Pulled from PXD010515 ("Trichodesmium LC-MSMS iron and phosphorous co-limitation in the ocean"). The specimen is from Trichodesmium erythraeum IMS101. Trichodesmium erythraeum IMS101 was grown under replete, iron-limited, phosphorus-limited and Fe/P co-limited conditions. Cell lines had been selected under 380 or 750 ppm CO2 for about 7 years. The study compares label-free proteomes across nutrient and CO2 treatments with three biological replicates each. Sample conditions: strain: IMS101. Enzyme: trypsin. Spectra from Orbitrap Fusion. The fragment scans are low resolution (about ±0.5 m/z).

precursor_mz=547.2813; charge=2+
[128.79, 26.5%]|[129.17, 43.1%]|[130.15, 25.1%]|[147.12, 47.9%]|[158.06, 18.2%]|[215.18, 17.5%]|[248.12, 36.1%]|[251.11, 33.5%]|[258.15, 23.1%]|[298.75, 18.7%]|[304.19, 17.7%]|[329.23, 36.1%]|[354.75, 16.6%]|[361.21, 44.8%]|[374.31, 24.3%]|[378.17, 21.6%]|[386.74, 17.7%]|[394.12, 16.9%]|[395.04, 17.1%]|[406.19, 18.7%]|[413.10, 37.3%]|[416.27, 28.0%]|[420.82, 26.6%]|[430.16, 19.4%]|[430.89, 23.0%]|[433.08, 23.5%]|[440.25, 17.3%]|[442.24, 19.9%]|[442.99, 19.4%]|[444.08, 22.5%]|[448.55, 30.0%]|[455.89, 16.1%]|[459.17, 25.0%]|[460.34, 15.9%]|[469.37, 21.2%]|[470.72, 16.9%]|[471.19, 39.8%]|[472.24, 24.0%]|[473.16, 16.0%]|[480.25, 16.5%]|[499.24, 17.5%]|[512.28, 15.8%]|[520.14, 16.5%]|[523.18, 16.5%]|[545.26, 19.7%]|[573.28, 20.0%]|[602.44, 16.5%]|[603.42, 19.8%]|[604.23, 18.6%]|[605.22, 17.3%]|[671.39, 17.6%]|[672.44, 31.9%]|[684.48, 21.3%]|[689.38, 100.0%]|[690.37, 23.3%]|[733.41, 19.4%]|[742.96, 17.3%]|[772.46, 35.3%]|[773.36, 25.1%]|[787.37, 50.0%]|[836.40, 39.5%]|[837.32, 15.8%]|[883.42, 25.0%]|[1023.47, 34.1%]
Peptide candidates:
* AGEM(ox)SLQITK (confident)
PTMs: oxidation on M4; Elemental formula: C45H80N12O17S; Bond coverage: 7 of 9; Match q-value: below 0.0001; Source protein: Photosystem II extrinsic protein O (Tery_3917, Q10XS5); Species: Trichodesmium erythraeum; Measured neutral mass: 1092.548 Da; Residues the ladder does not order: A1-G2, L6-Q7
Labelled peaks:
  147.12 y1
  248.12 y2
  361.21 y3
  602.44 y5
  689.38 y6
  836.40 y7
  129.17 b2
  258.15 b3
  733.41 b7
  671.39 y6-18
  690.37 y6 13C
  837.32 y7 13C